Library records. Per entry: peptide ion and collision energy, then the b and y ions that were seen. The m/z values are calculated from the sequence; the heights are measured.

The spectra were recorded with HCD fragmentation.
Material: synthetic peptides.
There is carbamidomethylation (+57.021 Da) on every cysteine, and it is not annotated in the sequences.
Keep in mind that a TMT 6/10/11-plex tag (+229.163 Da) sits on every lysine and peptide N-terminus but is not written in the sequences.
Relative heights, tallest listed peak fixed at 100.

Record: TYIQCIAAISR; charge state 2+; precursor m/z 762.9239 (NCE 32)
mz[175.119]=74 (y1);
mz[262.151]=23 (y2);
mz[331.218]=89 (b1);
mz[375.235]=12 (y3);
mz[446.272]=17 (y4);
mz[494.281]=79 (b2);
mz[517.309]=27 (y5);
mz[607.365]=58 (b3);
mz[630.393]=16 (y6);
mz[735.424]=56 (b4);
mz[790.424]=48 (y7);
mz[895.455]=66 (b5);
mz[918.483]=89 (y8);
mz[1008.539]=35 (b6);
mz[1031.567]=64 (y9);
mz[1079.576]=46 (b7);
mz[1150.613]=74 (b8);
mz[1194.630]=100 (y10);
mz[1263.697]=27 (b9);
mz[1350.729]=28 (b10)

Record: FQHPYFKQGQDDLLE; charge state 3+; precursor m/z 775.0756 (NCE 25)
mz[261.145]=25 (y2);
mz[642.356]=100 (b3);
mz[703.903]=50 (b7^2);
mz[711.377]=25 (y10^2);
mz[767.932]=50 (b8^2);
mz[841.435]=50 (y12^2);
mz[975.499]=50 (b12^2);
mz[1032.041]=75 (b13^2)

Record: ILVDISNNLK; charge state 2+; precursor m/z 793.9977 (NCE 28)
mz[343.254]=66 (b1);
mz[376.276]=40 (y1);
mz[456.338]=45 (b2);
mz[489.360]=14 (y2);
mz[555.407]=42 (b3);
mz[603.403]=9 (y3);
mz[622.874]=4 (y9^2);
mz[670.434]=100 (b4);
mz[717.446]=18 (y4);
mz[783.518]=26 (b5);
mz[804.478]=42 (y5);
mz[870.550]=12 (b6);
mz[917.562]=80 (y6);
mz[984.593]=5 (b7);
mz[1032.589]=33 (y7);
mz[1098.636]=7 (b8);
mz[1131.657]=24 (y8);
mz[1211.720]=9 (b9);
mz[1244.741]=37 (y9)

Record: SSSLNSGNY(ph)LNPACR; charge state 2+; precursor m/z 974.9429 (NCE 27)
mz[175.119]=44 (y1);
mz[317.202]=21 (b1);
mz[335.150]=15 (y2);
mz[404.234]=27 (b2);
mz[491.266]=22 (b3);
mz[503.239]=100 (y4);
mz[604.350]=35 (b4);
mz[617.282]=28 (y5);
mz[718.393]=31 (b5);
mz[730.366]=12 (y6);
mz[805.425]=21 (b6);
mz[1144.461]=26 (y9);
mz[1219.519]=11 (b9);
mz[1231.493]=23 (y10);
mz[1332.603]=14 (b10);
mz[1345.536]=27 (y11);
mz[1446.646]=56 (b11);
mz[1614.736]=10 (b13)

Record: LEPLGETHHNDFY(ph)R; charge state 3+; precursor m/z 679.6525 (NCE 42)
mz[175.119]=57 (y1);
mz[343.254]=32 (b1);
mz[418.149]=9 (y2);
mz[466.177]=28 (y6^2);
mz[472.297]=100 (b2);
mz[534.706]=5 (y7^2);
mz[565.217]=46 (y3);
mz[569.350]=18 (b3);
mz[680.244]=13 (y4);
mz[682.434]=15 (b4);
mz[736.870]=9 (b11^2);
mz[739.455]=27 (b5);
mz[794.287]=53 (y5);
mz[868.498]=37 (b6);
mz[931.346]=34 (y6);
mz[969.545]=24 (b7)

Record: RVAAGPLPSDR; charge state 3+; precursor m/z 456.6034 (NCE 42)
mz[175.119]=82 (y1);
mz[193.639]=21 (b1^2);
mz[237.619]=11 (y4^2);
mz[243.174]=3 (b2^2);
mz[278.692]=9 (b3^2);
mz[290.146]=5 (y2);
mz[314.211]=6 (b4^2);
mz[342.721]=55 (b5^2);
mz[377.178]=16 (y3);
mz[386.271]=7 (b1);
mz[391.248]=64 (b6^2);
mz[447.790]=23 (b7^2);
mz[474.231]=100 (y4);
mz[485.340]=2 (b2);
mz[496.316]=1 (b8^2);
mz[556.377]=5 (b3);
mz[587.315]=13 (y5);
mz[597.346]=4 (b10^2);
mz[627.414]=4 (b4);
mz[684.435]=28 (b5);
mz[741.389]=8 (y7);
mz[781.488]=2 (b6);
mz[812.426]=3 (y8);
mz[883.463]=3 (y9);
mz[894.572]=3 (b7);
mz[982.532]=2 (y10)

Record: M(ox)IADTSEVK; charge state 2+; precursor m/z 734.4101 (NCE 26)
mz[376.276]=45 (y1);
mz[377.206]=34 (b1);
mz[475.344]=40 (y2);
mz[490.290]=26 (b2);
mz[561.327]=14 (b3);
mz[604.387]=10 (y3);
mz[676.354]=54 (b4);
mz[691.419]=19 (y4);
mz[777.401]=6 (b5);
mz[792.466]=100 (y5);
mz[864.433]=5 (b6);
mz[907.493]=22 (y6);
mz[978.531]=35 (y7);
mz[993.476]=24 (b7);
mz[1091.615]=32 (y8)

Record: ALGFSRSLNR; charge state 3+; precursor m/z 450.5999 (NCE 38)
mz[175.119]=58 (y1);
mz[289.162]=14 (y2);
mz[301.207]=34 (b1);
mz[323.193]=3 (y5^2);
mz[366.709]=5 (y6^2);
mz[402.246]=16 (y3);
mz[414.291]=24 (b2);
mz[431.261]=22 (b6^2);
mz[440.243]=3 (y7^2);
mz[468.754]=10 (y8^2);
mz[471.313]=100 (b3);
mz[474.777]=17 (b7^2);
mz[489.278]=55 (y4);
mz[525.296]=18 (y9^2);
mz[531.319]=14 (b8^2);
mz[588.340]=41 (b9^2);
mz[618.381]=27 (b4);
mz[705.413]=6 (b5)